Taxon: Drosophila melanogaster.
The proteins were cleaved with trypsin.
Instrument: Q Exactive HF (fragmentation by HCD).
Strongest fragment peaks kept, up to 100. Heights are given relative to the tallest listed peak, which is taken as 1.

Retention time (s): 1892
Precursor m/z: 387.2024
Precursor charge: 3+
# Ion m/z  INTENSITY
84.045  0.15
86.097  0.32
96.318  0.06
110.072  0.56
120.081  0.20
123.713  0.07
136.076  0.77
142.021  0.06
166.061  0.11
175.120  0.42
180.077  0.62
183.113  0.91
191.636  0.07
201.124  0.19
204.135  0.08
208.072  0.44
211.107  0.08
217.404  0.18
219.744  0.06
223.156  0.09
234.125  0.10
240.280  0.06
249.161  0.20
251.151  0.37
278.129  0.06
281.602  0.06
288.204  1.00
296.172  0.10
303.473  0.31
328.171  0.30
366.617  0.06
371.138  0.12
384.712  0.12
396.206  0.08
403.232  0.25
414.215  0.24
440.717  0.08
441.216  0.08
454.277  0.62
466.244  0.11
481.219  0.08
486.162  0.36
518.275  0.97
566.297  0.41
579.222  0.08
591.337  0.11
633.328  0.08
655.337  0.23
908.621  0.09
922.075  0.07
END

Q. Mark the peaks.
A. 175.12: y1, 518.28: y4, 655.34: y5, 328.17: y5++, 384.71: y6++, 466.24: y7++, 454.28: y4-CH4SO, 591.34: y5-CH4SO, 296.17: y5-CH4SO++, 211.11: b2-H2O, 201.12: a2, 414.22: YLH internal, 84.05: imm(E-H2O), 86.10: imm(L/I), 110.07: imm(H), 136.08: imm(Y)

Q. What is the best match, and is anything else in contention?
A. EVYLHPM[Oxidation]VR, 0.99

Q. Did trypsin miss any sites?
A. No site was missed.